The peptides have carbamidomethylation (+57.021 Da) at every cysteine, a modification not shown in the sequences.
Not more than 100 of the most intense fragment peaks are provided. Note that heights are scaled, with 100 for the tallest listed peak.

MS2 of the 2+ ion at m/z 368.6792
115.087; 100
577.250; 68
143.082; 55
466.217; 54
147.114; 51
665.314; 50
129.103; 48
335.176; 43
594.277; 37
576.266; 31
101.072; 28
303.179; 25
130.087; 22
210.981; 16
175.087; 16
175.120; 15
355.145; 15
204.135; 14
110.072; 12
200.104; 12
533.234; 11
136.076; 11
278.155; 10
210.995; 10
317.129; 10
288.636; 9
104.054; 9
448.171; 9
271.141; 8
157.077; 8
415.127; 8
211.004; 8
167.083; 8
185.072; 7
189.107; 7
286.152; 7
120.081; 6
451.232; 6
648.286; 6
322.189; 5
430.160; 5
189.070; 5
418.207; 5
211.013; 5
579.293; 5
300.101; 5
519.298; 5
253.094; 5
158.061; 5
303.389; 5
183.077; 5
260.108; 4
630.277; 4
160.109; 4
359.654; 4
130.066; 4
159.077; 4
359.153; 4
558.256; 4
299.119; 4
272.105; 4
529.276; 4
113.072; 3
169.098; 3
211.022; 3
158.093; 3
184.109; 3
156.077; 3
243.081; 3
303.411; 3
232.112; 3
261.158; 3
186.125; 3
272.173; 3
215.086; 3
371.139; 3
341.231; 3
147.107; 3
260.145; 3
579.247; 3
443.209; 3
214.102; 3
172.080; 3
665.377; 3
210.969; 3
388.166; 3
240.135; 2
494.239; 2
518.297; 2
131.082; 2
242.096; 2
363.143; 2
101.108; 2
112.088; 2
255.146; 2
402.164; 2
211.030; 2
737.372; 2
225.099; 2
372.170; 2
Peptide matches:
  AAQMGMK | 99%
Modified residues: none; Elemental formula: C29H53N9O9S2; Calculated mass: 735.3408 Da; Mass error: +4.2 ppm; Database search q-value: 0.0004; Source protein: Dihydrolipoyl dehydrogenase (Dld, Q9VVL7); Residues: 56-62; Protein's organism: Drosophila melanogaster; Order not shown by the fragments: none
Peak annotations:
- 101.07: imm. Q
- 101.11: imm. K
- 104.05: imm. M
- 115.09: a2
- 129.10: y1-H2O
- 130.09: y1-NH3
- 143.08: b2
- 147.11: y1
- 189.07: internal MG
- 200.10: internal AQ
- 225.10: y4-NH3++
- 232.11: internal QM-CO
- 260.11: internal QM
- 260.15: y2-H2O
- 271.14: b3
- 278.16: y2
- 317.13: internal QMG
- 335.18: y3
- 388.17: internal AQMG
- 448.17: internal QMGM
- 466.22: y4
- 577.25: y5-NH3
- 594.28: y5
- 648.29: y6-NH3
- 665.31: y6

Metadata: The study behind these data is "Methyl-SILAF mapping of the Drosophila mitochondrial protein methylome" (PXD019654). Sample: Drosophila melanogaster. Peptides were generated by digestion with trypsin. The fragments were produced by HCD.